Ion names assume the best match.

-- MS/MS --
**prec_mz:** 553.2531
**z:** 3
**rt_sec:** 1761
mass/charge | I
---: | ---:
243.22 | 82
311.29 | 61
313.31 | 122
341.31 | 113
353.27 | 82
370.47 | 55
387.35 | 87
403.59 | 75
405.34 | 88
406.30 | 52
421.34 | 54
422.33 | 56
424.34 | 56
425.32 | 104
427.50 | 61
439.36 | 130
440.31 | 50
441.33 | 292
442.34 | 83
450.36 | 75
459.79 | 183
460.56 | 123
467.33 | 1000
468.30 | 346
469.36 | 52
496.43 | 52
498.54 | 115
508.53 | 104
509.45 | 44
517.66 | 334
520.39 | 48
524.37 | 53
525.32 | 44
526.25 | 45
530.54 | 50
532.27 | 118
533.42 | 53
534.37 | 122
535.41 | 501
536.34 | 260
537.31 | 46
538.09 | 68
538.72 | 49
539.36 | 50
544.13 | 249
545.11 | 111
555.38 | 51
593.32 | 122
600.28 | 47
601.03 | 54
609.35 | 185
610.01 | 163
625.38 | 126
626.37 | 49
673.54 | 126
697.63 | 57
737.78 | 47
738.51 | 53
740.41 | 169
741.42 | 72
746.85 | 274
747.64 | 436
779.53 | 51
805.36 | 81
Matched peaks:
m/z 313.31: y2+ or y5++
m/z 427.50: y7++
m/z 441.33: y3+
m/z 442.34: y3+ 13C
m/z 459.79: b8++
m/z 517.66: b9++
m/z 593.32: b5+
m/z 609.35: b11++
m/z 625.38: y5+
m/z 626.37: y5+ 13C
m/z 673.54: b12++
m/z 740.41: y6+
m/z 741.42: y6+ 13C
m/z 746.85: b13++
m/z 805.36: b7+
Proposed peptides:
1. DHPDQPDLDAIKM[Oxidation]F (99%)
PTMs: oxidation on M13
Chemical formula: C72H108N18O25S
Intensity explained: 28%
Cleavages seen: 7 of 13
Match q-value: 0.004
Observed mass: 1656.737 Da
Residues whose order the peaks leave open: D1-Q5, P6-D7, A10-I11

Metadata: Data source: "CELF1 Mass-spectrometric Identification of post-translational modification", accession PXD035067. The biological material was derived from Homo sapiens. Conditions of this sample: strain: MCF-10A; material: cells, GFP-CELF1 immunoprecipitate gel band; genotype: overexpression of GFP-tagged wild-type CELF1; extract: chymotrypsin digest. The peptides result from digestion with chymotrypsin. The mass spectrometer used was Orbitrap Fusion Lumos, with CID as the fragmentation method. Fragment masses are of low resolution, good to about 0.5 m/z.